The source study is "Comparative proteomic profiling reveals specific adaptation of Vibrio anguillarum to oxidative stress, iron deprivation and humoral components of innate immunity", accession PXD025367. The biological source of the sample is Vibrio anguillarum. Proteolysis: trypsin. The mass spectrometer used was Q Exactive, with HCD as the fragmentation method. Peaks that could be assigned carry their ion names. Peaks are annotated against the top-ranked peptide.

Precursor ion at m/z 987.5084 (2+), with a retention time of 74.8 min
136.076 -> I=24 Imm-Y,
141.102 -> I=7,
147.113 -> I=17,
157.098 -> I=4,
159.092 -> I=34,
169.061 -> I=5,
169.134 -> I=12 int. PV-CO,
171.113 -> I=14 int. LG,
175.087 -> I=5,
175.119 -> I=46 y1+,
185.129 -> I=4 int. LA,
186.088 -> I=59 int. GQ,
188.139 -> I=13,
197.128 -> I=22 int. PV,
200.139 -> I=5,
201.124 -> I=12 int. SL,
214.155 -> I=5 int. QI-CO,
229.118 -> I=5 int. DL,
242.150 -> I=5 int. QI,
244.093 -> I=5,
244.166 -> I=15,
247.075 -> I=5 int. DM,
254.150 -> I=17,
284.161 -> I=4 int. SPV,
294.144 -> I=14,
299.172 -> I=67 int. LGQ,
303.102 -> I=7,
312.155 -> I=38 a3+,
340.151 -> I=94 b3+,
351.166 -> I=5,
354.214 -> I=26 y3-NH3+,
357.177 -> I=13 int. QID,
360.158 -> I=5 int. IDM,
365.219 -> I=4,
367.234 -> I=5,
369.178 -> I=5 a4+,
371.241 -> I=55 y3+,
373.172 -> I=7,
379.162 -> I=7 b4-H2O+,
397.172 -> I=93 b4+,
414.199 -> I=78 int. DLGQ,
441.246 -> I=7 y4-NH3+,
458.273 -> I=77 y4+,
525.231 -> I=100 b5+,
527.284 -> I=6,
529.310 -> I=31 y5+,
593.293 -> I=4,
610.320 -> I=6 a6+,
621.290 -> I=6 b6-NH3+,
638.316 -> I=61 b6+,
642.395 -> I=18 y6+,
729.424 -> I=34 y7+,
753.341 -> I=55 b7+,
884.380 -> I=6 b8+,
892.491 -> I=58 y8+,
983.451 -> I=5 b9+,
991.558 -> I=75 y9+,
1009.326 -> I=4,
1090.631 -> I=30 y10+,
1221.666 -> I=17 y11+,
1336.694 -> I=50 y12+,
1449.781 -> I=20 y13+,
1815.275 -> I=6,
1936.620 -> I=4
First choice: [-17.0265]-QDLGQIDMVVYSLASPVR (secure, 99%)
Modified residues: cyclisation to pyroglutamate on the N-terminus; Mass error: +4.8 ppm; Matched intensity: 87%; Bonds covered: 14 of 17; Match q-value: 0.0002; Protein: Enoyl-[acyl-carrier-protein] reductase [NADH] (fabV, A0A191W4L6); Organism: Vibrio anguillarum; Observed mass: 1973.002 Da; Order not fixed by the main ion series: Q1-L3, P16-V17